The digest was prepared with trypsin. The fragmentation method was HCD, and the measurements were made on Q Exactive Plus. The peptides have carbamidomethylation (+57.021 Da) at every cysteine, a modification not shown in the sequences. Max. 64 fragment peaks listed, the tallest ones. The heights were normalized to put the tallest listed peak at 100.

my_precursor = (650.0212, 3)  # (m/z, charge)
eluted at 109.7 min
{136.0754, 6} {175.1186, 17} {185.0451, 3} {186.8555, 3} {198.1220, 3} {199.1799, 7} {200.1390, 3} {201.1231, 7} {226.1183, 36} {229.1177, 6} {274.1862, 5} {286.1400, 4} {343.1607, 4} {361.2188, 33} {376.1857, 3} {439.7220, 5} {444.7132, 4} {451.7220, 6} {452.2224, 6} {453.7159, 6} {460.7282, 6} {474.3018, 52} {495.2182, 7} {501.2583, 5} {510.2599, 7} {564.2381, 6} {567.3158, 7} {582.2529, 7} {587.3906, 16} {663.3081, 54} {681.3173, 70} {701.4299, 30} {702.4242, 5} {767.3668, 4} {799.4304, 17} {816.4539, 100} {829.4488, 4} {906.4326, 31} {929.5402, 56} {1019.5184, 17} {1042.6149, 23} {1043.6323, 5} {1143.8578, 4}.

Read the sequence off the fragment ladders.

The precursor m/z of 650.0212 at charge 3+ translates to a neutral mass of 1947.042 Da.

y series, read from the C-terminus, beginning at water plus a proton (19.018):
y1 175.1186: +156.1008 = R
y2 274.1862: +99.0676 = V
y3 361.2188: +87.0326 = S
y4 474.3018: +113.0830 = L/I
y5 587.3906: +113.0888 = L/I
y6 701.4299: +114.0393 = N
y7 816.4539: +115.0240 = D
y8 929.5402: +113.0863 = L/I
y9 1042.6149: +113.0747 = L/I
What remains between the final y ion and the whole peptide (MH+)? 905.43 = an unassigned stretch

Reading the b ions from the N-terminus, with a proton (1.007) as the start:
b2 229.1177: +228.1104 = a gap that could be D + L/I, or E + V, or M + P
b4 495.2182: +266.1005 = a gap that could be E + H
b5 582.2529: +87.0347 = S
b6 681.3173: +99.0644 = V
b8 906.4326: +225.1153 = a gap that could be P + Q
b9 1019.5184: +113.0858 = L/I

The steps fix <228.1104><266.1005>SV<225.1153>LLDNLLSVR, where a mass stands for residues that they leave open. Any L could be I.

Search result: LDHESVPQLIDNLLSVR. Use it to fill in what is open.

LD accounts for the 228.1104 gap (calc. 228.111).
HE accounts for the 266.1005 gap (calc. 266.102).
PQ accounts for the 225.1153 gap (calc. 225.111).
Total: 1947.043 Da calculated, 1947.042 Da from the precursor.

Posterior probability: 99%
Peak labels: 175.1186 y1+, 274.1862 y2+, 361.2188 y3+, 474.3018 y4+, 587.3906 y5+, 701.4299 y6+, 816.4539 y7+, 929.5402 y8+, 1042.6149 y9+, 229.1177 b2+, 495.2182 b4+, 582.2529 b5+, 681.3173 b6+, 906.4326 b8+, 453.7159 b8++, 1019.5184 b9+, 510.2599 b9++, 799.4304 y7-NH3+, 564.2381 b5-H2O+, 663.3081 b6-H2O+, 444.7132 b8-H2O++, 501.2583 b9-H2O++, 201.1231 a2+, 198.1220 internal-PQ-CO, 226.1183 internal-PQ, 343.1607 internal-IDN, 567.3158 internal-PQLID